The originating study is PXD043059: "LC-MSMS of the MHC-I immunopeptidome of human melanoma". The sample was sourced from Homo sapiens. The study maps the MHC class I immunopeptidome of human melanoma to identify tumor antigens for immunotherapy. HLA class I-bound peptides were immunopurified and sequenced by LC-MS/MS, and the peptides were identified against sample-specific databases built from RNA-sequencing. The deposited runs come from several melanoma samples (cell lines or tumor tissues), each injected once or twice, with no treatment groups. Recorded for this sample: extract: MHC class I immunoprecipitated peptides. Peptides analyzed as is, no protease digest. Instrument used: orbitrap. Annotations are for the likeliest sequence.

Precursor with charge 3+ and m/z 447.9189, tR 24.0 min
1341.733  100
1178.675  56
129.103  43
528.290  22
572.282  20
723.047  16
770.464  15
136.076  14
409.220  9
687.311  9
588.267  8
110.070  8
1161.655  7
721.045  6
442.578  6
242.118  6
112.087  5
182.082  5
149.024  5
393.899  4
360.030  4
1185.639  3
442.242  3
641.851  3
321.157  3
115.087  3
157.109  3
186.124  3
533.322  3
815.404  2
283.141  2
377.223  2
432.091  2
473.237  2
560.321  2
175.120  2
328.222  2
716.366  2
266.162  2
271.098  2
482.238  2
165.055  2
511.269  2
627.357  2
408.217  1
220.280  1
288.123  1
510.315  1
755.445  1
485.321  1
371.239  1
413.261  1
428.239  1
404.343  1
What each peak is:
- y1+ +Y, 182.082
- y3+ +AR, 409.220
- y4+ +Y, 572.282
- y5+ +D, 687.311
- y6+ +K, 815.404
- y9+ +TLR, 1185.639
- b3+ +RTL, 371.239
- b3++, 186.124
- b5++ +RK, 328.222
- b6+ +D, 770.464
- y2-NH3+, 321.157
- b4-NH3+, 510.315
- b6-NH3++, 377.223
- precursor-NH3+++, 442.242
- precursor+, 1341.733
- imm R-NH3, 112.087
- imm Y, 136.076
Candidates, best first:
  RTLRKDYARY | 99%
PTMs: none | Calculated monoisotopic mass: 1340.7313 Da | Error: +2.6 ppm | Explained intensity: 46% | Cleavages seen: 7 of 9 | Protein match: Transmembrane 9 superfamily member 3 (TM9SF3, Q9HD45) | Species: Homo sapiens | Neutral mass: 1340.735 Da | Order not shown by the fragments: T2-L3, A8-R9